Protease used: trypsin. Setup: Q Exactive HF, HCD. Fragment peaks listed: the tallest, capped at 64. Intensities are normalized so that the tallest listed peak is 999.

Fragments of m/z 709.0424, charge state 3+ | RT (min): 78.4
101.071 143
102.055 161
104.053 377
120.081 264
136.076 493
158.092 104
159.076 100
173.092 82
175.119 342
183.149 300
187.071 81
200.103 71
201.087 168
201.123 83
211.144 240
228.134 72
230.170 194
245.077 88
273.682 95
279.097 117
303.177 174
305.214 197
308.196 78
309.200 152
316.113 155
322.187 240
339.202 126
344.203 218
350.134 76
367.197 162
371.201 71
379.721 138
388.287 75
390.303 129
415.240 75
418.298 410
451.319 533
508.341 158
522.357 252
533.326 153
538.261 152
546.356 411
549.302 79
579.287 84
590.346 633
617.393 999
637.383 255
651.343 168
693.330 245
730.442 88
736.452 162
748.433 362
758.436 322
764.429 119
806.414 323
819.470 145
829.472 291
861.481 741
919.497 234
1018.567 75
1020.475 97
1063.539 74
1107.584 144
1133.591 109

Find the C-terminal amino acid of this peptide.
R = arginine.

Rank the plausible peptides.
[+304.2071]-IDGPAAYDVLINFEQR (0.90)

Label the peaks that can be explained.
mz,ion
590.346,b3
136.076,Imm-Y
418.298,b1
175.119,y1
806.414,y6
758.436,b5
829.472,b6
120.081,Imm-F
693.330,y5
919.497,y7
305.214,intact tag
303.177,y2
102.055,Imm-E
533.326,b2
101.071,Imm-Q
390.303,a1
1133.591,y9
158.092,y1-NH3
730.442,a5
579.287,y4
350.134,AYD internal
1018.567,y8
Likely interfering peptide: [+304.2071]-IQAMAEDAQPLLSEFR (3+, m/z 708.38): y2 322.187, y4 538.261, b2 546.356, b3 617.393, y5 651.343, b4 748.433, y6 764.429, b5 819.470, y7 861.481, b7 1063.539